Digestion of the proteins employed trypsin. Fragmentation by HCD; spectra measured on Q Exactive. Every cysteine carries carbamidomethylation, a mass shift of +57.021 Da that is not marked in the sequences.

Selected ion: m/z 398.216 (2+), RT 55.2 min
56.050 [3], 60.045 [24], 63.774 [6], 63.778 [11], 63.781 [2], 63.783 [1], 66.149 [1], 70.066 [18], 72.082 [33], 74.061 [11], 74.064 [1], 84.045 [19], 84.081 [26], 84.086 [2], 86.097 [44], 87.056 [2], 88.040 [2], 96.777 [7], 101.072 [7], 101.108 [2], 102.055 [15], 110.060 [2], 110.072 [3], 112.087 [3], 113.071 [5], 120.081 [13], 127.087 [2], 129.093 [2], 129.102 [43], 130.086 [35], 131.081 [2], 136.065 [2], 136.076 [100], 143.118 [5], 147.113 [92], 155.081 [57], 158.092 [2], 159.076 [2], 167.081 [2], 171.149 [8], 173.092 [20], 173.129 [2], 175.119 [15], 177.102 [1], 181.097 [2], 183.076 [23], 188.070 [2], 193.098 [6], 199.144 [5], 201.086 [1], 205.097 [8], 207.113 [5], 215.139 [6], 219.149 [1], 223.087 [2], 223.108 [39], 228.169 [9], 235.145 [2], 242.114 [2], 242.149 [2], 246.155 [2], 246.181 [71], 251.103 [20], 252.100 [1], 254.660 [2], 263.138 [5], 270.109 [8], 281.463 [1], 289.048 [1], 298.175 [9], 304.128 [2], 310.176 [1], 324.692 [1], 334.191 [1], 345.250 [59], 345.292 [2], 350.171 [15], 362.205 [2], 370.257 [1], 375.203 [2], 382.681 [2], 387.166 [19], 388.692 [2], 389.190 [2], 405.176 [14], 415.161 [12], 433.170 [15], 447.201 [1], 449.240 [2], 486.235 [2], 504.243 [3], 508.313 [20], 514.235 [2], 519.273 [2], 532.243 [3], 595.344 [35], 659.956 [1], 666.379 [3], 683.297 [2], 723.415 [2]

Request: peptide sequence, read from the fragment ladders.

In neutral form, the 2+ precursor at m/z 398.216 has a mass of 794.417 Da.

y-ion ladder, read starting at the C-terminus, from H2O plus a proton (19.018):
y1 147.113: +128.095 = K
y2 246.181: +99.068 = V
y3 345.250: +99.069 = V
y4 508.313: +163.063 = Y
y5 595.344: +87.031 = S
y6 666.379: +71.035 = A
Whole peptide (MH+) minus the last y ion: 129.05 = E

Answer: the peptide is EASYVVK, with calculated mass 794.417 Da.

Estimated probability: 0.99
Peak identities: 136.076 = imm(Y) | 147.113 = y1 | 246.181 = y2 | 345.250 = y3 | 129.102 = y1-H2O | 223.108 = internal SY-CO | 130.086 = y1-NH3 | 595.344 = y5 | 72.082 = imm(V) | 84.081 = imm(K-NH3) | 60.045 = imm(S) | 183.076 = b2-H2O | 508.313 = y4 | 173.092 = a2 | 251.103 = internal SY | 84.045 = imm(E-H2O) | 350.171 = internal SYV | 102.055 = a1 | 433.170 = b4-H2O | 298.175 = y5²⁺ | 228.169 = y2-H2O | 171.149 = internal VV-CO | 270.109 = b3-H2O | 263.138 = internal YV | 199.144 = internal VV | 532.243 = b5-H2O | 666.379 = y6 | 362.205 = internal YVV | 254.660 = y4²⁺ | 131.081 = internal AS-CO | 235.145 = internal YV-CO | 159.076 = internal AS | 449.240 = internal SYVV | 101.108 = imm(K) | 201.086 = b2 | 324.692 = y6-H2O²⁺